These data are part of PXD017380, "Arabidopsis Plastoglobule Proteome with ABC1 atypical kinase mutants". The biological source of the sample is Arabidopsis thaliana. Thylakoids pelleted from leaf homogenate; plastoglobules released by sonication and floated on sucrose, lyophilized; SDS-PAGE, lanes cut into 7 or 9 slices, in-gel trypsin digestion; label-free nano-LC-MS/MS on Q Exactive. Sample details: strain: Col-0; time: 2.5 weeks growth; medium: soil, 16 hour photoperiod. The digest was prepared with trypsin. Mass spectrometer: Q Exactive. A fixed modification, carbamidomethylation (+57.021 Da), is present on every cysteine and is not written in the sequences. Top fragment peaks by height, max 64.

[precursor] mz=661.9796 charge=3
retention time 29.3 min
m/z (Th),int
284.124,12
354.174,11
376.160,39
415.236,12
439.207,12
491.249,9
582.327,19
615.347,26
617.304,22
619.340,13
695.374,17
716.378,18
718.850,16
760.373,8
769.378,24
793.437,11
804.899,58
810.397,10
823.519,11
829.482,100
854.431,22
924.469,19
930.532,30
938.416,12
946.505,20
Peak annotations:
y4: 491.25
y5: 619.34
y7: 829.48
y8: 930.53
y12++: 718.85
y13++: 769.38
y14++: 804.90
y15++: 854.43
b3: 376.16
y13-H2O++: 760.37
int PIKQD: 582.33
ID: M[Oxidation]EVATDEDFTPIKQDTK
Estimated confidence: high, 99%
Also possible: none close
Modifications: oxidation on M1; Neutral mass: 1982.917 Da; Order not fixed by the main ion series: M1-E2, D6-F9, P11-I12, Q14-K17